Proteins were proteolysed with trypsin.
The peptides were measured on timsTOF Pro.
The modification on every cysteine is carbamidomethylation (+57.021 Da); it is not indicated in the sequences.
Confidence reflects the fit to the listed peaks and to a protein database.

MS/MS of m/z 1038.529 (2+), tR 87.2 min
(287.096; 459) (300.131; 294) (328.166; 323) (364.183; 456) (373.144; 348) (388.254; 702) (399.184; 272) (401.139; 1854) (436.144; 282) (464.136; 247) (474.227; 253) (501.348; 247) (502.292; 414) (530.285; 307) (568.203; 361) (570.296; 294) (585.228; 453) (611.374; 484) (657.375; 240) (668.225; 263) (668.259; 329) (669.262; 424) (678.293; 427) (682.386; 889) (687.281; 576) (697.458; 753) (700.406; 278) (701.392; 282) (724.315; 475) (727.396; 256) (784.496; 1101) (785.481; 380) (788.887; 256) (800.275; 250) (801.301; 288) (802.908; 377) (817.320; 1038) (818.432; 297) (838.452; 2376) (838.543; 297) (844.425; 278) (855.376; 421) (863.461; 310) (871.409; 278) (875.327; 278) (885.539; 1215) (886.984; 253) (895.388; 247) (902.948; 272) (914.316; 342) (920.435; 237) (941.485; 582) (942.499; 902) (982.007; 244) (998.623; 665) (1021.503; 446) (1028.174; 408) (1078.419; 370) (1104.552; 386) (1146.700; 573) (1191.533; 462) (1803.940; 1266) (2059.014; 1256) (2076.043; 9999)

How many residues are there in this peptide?
It contains 20 residues.

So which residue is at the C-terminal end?
Lysine (K).

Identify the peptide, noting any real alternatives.
1. NDGNPSTMNFLTSPVIVAAK (prob. 0.99)

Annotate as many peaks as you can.
287.10 = b3+, 373.14 = a4+, 388.25 = y4+, 401.14 = b4+, 501.35 = y5+, 568.20 = b6-NH3+, 585.23 = b6+, 668.26 = b7-H2O+, 678.29 = int. PSTMNF, 697.46 = y7+, 784.50 = y8+, 800.28 = b8-NH3+, 817.32 = b8+, 838.45 = y16++, 885.54 = y9+, 914.32 = b9-NH3+, 998.62 = y10+, 1078.42 = b10+, 1191.53 = b11+, 2076.04 = precursor+

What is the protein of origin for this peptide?
Aconitase-ribosomal protein bL21m fusion protein (aco2, Q9P7D4), residues 490 to 509.

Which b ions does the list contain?
b3, b4, b6, b8, b10 and b11.